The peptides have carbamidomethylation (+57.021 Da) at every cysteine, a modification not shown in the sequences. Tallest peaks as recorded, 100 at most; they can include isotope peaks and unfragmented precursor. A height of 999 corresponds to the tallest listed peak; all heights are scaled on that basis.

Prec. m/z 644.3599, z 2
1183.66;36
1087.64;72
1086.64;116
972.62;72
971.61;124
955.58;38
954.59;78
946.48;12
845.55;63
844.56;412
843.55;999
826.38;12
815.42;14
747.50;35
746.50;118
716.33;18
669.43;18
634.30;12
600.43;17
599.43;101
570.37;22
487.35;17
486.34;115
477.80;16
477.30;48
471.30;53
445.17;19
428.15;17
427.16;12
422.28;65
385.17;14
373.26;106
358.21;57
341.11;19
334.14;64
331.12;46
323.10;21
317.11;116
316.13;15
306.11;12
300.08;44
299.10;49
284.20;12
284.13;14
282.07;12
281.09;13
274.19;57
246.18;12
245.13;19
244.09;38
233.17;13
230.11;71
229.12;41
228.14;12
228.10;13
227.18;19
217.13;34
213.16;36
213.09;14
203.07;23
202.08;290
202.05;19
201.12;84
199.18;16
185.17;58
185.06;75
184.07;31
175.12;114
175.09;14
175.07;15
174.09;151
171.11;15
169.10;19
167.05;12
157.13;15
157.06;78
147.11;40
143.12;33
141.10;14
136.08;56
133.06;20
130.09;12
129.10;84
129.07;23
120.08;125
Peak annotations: 175.12 y1, 274.19 y2, 373.26 y3, 486.34 y4, 599.43 y5, 746.50 y6, 843.55 y7, 422.28 y7 2+, 971.61 y8, 1086.64 y9, 202.08 b2, 317.11 b3, 445.17 b4, 954.59 y8-NH3, 184.07 b2-H2O, 185.06 b2-NH3, 299.10 b3-H2O, 300.08 b3-NH3, 427.16 b4-H2O, 428.15 b4-NH3, 174.09 a2, 175.07 SD-CO internal, 185.17 LV-CO internal, 199.18 LL-CO internal, 203.07 SD internal, 213.16 LV internal, 217.13 PF-CO internal, 227.18 LL internal, 244.09 DQ internal, 245.13 PF internal, 331.12 SDQ internal, 358.21 PFL internal, 471.30 PFLL internal, 570.37 PFLLV internal, 669.43 PFLLVV internal, 120.08 imm(F), 487.35 y4 iso1, 600.43 y5 iso1, 747.50 y6 iso1, 844.56 y7 iso1, 972.62 y8 iso1, 1087.64 y9 iso1
Proposed sequence: NSDQPFLLVVR
P(correct): 99%
Lower-ranked matches: -
Mods: none
Molecular formula: C58H94N16O17
Theoretical neutral mass: 1286.6983 Da
Mass error: +5.4 ppm
Neutral mass: 1286.705 Da

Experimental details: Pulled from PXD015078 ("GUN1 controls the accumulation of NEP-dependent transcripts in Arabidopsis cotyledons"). Organism(s): Arabidopsis thaliana. Experimental condition: strain: Col-0; genotype: wild type; material: seedlings (cotyledons); treatment: lincomycin; time: 6 days after sowing; extract: soluble protein fraction. Digestion was done with trypsin. Run on Q Exactive.